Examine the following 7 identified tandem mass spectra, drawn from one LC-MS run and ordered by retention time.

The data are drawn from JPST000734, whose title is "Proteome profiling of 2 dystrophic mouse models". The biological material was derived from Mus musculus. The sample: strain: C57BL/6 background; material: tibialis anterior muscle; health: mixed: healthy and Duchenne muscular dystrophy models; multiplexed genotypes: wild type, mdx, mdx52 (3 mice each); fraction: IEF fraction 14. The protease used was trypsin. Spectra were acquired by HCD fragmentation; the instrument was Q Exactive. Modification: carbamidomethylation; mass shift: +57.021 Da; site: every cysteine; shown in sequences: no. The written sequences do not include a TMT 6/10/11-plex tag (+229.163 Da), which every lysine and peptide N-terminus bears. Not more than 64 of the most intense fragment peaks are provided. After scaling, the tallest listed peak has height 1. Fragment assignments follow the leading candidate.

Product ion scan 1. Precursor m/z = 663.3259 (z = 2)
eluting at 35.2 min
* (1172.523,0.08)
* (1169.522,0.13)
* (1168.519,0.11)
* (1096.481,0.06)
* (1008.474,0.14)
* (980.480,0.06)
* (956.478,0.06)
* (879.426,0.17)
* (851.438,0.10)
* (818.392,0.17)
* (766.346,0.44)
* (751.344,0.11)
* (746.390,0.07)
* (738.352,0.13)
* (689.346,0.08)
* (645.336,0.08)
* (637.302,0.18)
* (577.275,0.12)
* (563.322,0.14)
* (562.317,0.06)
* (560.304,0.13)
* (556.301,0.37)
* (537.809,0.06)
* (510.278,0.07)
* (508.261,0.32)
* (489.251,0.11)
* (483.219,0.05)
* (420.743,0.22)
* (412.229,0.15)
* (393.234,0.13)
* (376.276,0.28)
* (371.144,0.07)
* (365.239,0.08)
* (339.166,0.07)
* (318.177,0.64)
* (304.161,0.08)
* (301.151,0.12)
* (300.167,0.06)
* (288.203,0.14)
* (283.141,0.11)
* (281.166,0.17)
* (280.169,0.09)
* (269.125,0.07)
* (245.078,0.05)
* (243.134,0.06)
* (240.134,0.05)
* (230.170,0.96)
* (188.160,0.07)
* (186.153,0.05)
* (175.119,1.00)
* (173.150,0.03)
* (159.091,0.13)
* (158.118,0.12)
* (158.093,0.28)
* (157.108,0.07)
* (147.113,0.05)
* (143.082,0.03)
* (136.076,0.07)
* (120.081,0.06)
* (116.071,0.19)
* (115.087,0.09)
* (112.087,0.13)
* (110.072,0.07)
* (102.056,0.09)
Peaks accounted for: 102.056: immonium E, 112.087: immonium R-NH3, 136.076: immonium Y, 157.108: y1-H2O, 158.093: y1-NH3, 175.119: y1, 230.170: tag ion, 243.134: int. EL, 245.078: int. DE, 300.167: y2-H2O, 301.151: y2-NH3, 318.177: y2, 365.239: a1, 393.234: b1, 508.261: b2, 560.304: y4, 637.302: b3, 689.346: y5, 738.352: a4, 766.346: b4, 818.392: y6, 851.438: a5, 879.426: b5, 980.480: a6, 1008.474: b6
ID: YDEELEE[+14.0157]R, 0.90
Molecular formula: C54[13C]4H89N12[15N]O22 | Precursor mass error: +1.7 ppm | Matched intensity: 58% | Protein's organism: Mus musculus

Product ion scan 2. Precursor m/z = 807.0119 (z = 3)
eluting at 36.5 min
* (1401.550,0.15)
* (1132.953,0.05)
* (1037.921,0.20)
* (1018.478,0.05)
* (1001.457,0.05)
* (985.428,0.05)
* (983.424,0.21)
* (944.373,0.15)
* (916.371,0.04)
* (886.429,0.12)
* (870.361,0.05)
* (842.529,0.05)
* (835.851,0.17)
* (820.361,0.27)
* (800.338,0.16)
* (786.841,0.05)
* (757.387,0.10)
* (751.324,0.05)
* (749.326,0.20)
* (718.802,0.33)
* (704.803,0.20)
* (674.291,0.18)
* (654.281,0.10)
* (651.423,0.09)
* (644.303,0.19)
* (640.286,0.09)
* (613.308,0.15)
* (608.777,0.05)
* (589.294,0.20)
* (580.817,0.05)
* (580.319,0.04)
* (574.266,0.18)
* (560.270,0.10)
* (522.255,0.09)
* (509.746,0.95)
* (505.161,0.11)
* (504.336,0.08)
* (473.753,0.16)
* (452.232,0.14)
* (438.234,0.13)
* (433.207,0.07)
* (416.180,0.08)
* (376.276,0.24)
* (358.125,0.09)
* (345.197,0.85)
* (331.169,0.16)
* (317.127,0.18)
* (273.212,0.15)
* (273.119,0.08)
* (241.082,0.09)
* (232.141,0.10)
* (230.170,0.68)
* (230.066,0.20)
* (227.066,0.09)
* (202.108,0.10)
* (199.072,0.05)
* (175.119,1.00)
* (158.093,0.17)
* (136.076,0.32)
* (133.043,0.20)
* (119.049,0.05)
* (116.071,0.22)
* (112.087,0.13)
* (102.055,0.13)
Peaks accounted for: 102.055: immonium E, 112.087: immonium R-NH3, 133.043: immonium C(cam), 136.076: immonium Y, 158.093: y1-NH3, 175.119: y1, 230.170: tag ion, 273.119: y2-NH3, 317.127: int. CGV, 331.169: b3^2+, 345.197: b1, 416.180: y3-NH3, 433.207: y3, 452.232: b5^2+, 509.746: b6^2+, 574.266: b7^2+, 589.294: y5, 644.303: b3-NH3, 654.281: b8^2+, 718.802: b9^2+, 749.326: y6, 757.387: b4-NH3, 800.338: b10^2+, 820.361: y7, 835.851: b11^2+, 886.429: b5-NH3, 944.373: b13^2+, 983.424: y8, 1001.457: b6-NH3, 1018.478: b6, 1037.921: y16^2+, 1401.550: y11
ID: DCRLEDECEYACGVE[+14.0157]DR, 0.85; alternatively something else, 0.15
Molecular formula: C93[13C]4H152N27[15N]O38S3 | Precursor mass error: +2.1 ppm | Matched intensity: 71% | Protein's organism: Mus musculus

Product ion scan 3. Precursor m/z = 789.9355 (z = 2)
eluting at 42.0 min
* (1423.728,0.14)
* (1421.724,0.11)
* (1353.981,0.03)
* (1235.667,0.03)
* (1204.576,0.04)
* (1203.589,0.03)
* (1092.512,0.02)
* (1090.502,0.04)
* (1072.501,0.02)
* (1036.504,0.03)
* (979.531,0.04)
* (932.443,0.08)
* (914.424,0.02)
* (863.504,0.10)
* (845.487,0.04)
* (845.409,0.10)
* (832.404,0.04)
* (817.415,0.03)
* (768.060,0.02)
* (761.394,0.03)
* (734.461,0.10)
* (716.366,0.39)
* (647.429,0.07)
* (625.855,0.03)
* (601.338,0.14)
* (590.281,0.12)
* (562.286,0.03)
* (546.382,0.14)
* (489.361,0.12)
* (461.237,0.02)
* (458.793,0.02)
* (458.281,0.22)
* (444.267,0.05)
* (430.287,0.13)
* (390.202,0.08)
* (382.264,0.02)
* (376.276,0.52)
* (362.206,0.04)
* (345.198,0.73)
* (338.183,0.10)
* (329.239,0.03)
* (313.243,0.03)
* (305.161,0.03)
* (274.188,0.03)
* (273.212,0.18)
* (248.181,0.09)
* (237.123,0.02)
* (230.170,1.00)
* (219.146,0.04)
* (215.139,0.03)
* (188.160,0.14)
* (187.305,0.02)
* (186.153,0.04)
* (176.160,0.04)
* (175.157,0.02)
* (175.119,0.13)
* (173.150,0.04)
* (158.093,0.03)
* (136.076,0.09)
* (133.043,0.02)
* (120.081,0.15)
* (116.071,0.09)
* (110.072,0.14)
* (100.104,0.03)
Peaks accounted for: 230.170: tag ion, 345.198: b1, 376.276: y1, 430.287: a2, 458.281: b2, 489.361: y2, 546.382: y3, 601.338: b3, 647.429: y4, 716.366: b4, 734.461: y5, 817.415: a5, 845.409: b5, 845.487: y6-H2O, 863.504: y6, 914.424: b6-H2O, 932.443: b6, 1072.501: b8-H2O, 1090.502: b8, 1203.589: b9
ID: DIE[+14.0157]DESTGLK, 0.90
Molecular formula: C62[13C]8H117N13[15N]2O25 | Precursor mass error: +0.7 ppm | Matched intensity: 62%

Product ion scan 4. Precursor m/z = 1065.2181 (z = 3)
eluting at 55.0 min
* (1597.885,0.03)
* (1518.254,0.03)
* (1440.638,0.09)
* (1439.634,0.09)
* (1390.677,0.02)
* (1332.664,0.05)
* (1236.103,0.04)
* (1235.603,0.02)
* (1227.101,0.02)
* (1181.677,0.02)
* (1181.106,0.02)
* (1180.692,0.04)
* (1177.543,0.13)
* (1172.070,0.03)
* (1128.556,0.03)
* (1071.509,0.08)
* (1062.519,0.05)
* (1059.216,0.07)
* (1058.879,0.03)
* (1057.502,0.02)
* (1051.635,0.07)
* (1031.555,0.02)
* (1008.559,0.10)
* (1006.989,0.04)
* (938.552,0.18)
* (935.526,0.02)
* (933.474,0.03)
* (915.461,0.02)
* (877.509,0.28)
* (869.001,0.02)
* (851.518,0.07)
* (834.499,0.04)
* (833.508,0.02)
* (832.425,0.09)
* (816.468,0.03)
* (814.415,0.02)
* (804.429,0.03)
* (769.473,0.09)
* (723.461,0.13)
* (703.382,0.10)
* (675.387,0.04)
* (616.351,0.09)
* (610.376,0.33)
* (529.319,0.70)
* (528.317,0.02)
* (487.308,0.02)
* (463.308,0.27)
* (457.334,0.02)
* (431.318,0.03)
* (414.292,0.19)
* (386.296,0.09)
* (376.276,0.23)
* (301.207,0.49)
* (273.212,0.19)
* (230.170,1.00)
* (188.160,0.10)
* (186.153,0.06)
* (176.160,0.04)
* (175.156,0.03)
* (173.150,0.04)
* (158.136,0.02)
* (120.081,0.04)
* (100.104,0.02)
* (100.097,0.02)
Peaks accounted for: 120.081: immonium F, 230.170: tag ion, 273.212: a1, 301.207: b1, 376.276: y1, 386.296: a2, 414.292: b2, 463.308: y2, 487.308: int. EK, 529.319: b3, 610.376: y3, 616.351: b4, 675.387: a5, 703.382: b5, 723.461: y4, 769.473: y9^2+, 804.429: a6, 814.415: b6-H2O, 832.425: b6, 833.508: y5-H2O, 834.499: y5-NH3, 851.518: y5, 869.001: y11-NH3^2+, 877.509: y11^2+, 915.461: b7-H2O, 933.474: b7, 938.552: y6, 1006.989: b14^2+, 1008.559: y13^2+, 1051.635: y7, 1058.879: prec-H2O^3+, 1059.216: prec-NH3^3+, 1062.519: b8, 1071.509: b15^2+, 1177.543: b9, 1181.106: y16^2+, 1235.603: b18^2+, 1236.103: b18^2+ 13C, 1332.664: y19^2+, 1439.634: b11, 1440.638: b11 13C
ID: AIDSSETEDFDSEKEISQIFSK at M+1, 0.99
Molecular formula: C131[13C]12H225N28[15N]3O50 | Matched intensity: 88% | Protein's organism: Mus musculus

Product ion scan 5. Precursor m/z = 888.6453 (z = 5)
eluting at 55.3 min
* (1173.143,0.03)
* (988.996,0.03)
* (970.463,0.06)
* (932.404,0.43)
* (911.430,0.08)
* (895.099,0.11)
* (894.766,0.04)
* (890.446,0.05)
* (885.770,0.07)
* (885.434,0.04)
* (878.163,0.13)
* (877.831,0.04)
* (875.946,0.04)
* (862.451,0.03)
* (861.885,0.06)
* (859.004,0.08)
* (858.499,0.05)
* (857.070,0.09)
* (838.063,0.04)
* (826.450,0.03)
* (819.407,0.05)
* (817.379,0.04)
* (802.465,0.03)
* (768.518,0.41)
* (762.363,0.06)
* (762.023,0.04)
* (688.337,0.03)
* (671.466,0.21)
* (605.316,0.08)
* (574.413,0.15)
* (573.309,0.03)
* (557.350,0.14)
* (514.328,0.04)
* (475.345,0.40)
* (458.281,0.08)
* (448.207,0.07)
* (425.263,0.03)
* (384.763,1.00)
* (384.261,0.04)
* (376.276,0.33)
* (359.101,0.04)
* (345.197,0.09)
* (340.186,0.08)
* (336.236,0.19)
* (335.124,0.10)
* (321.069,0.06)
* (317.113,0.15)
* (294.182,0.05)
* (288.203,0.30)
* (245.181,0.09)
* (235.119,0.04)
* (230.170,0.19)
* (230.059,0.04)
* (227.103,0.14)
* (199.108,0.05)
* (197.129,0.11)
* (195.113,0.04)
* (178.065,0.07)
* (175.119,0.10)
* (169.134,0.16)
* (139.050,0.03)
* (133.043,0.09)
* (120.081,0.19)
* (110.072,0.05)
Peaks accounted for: 110.072: immonium H, 133.043: immonium C(cam), 169.134: int. VP-CO, 195.113: int. PP, 197.129: int. VP, 199.108: int. PE-CO, 227.103: int. PE, 230.170: tag ion, 235.119: int. PH, 294.182: int. PPV, 321.069: int. CC, 336.236: y4^2+, 340.186: int. LPE, 376.276: y1, 384.763: y5^2+, 475.345: y2, 574.413: y3, 605.316: int. PHRVN[+0.9840], 671.466: y4, 688.337: b4, 762.023: b18^3+, 762.363: b18^3+ 13C, 768.518: y5, 817.379: b5, 838.063: b20^3+, 857.070: b21^3+, 861.885: b13^2+, 894.766: b22^3+, 895.099: b22^3+ 13C, 911.430: b14^2+, 932.404: b6
ID: EEAEEDPHRVN[+0.9840]GEVPHLDLDGLPEIICCSEPPVVK at M+1, 0.90
Molecular formula: C186[13C]8H307N47[15N]2O65S2 | Matched intensity: 67% | Protein's organism: Mus musculus

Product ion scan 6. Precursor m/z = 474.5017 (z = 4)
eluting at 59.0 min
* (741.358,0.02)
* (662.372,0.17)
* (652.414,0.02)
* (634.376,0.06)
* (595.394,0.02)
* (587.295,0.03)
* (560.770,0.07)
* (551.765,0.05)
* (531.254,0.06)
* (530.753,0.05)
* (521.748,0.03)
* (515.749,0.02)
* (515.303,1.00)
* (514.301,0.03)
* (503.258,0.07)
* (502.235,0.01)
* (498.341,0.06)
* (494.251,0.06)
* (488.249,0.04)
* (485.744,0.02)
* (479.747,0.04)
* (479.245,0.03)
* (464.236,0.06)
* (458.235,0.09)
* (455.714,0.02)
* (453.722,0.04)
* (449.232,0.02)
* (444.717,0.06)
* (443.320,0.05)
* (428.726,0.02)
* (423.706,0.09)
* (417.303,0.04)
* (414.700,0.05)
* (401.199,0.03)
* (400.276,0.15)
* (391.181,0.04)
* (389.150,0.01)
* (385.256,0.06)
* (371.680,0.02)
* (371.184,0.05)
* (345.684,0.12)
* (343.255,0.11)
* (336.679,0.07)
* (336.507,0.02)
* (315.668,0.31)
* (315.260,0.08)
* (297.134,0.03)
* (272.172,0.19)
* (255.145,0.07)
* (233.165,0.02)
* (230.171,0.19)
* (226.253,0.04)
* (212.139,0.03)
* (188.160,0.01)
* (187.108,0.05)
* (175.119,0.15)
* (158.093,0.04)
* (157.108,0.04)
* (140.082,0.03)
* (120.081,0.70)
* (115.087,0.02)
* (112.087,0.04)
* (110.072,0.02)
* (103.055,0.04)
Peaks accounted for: 112.087: immonium R-NH3, 120.081: immonium F, 157.108: y1-H2O, 158.093: y1-NH3, 175.119: y1, 187.108: int. VS, 230.171: tag ion, 255.145: y2-NH3, 272.172: y2, 315.260: a1, 343.255: b1, 385.256: y3, 400.276: b2, 401.199: y7-H2O^2+, 444.717: y8-H2O^2+, 453.722: y8^2+, 494.251: y9-H2O^2+, 498.341: y4, 503.258: y9^2+, 515.303: b3, 551.765: y10-H2O^2+, 560.770: y10^2+, 595.394: y5, 634.376: a4, 652.414: y6, 662.372: b4
ID: IGDFIDVSEGPLIPR, carrying a calcium ion in place of two protons (+37.947 Da) at an undetermined site, 0.90
Protein's organism: Mus musculus

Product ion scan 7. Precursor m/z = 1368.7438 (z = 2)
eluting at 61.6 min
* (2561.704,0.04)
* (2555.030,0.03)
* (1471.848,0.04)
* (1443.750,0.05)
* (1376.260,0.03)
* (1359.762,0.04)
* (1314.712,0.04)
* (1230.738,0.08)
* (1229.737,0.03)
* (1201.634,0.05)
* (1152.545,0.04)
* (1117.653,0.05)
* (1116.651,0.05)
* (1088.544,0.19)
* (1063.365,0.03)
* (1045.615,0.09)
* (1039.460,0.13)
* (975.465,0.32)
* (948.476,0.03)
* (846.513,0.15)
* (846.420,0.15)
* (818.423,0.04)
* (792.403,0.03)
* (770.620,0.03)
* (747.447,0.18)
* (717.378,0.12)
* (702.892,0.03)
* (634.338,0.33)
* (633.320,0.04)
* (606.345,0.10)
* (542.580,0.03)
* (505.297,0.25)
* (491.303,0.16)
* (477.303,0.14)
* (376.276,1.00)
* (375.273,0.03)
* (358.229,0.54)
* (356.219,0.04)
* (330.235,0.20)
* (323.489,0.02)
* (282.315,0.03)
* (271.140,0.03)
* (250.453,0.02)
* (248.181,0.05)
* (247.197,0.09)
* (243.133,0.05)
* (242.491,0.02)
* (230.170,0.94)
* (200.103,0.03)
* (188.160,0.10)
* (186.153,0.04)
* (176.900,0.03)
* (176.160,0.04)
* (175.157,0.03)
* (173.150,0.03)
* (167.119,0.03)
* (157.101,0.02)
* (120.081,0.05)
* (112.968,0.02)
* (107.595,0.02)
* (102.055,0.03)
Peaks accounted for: 102.055: immonium E, 120.081: immonium F, 200.103: int. AQ, 230.170: tag ion, 243.133: int. EL, 271.140: int. AAQ, 330.235: a1, 356.219: int. ELI, 358.229: b1, 376.276: y1, 477.303: a2, 491.303: y2, 505.297: b2, 606.345: a3, 634.338: b3, 717.378: b4-CH4SO, 747.447: y4, 846.420: b5-CH4SO, 846.513: y5, 975.465: b6-CH4SO, 1039.460: b6, 1045.615: y7, 1088.544: b7-CH4SO, 1116.651: y8, 1117.653: y8 13C, 1152.545: b7, 1201.634: b8-CH4SO, 1229.737: y9, 1314.712: b9-CH4SO, 1443.750: b10-CH4SO, 1471.848: y11
ID: QFEM[+15.9949]EELILELAAQVLE[+14.0157]DK, 0.90
Molecular formula: C117[13C]8H204N24[15N]2O39S | Precursor mass error: +0.8 ppm | Matched intensity: 84% | Protein's organism: Mus musculus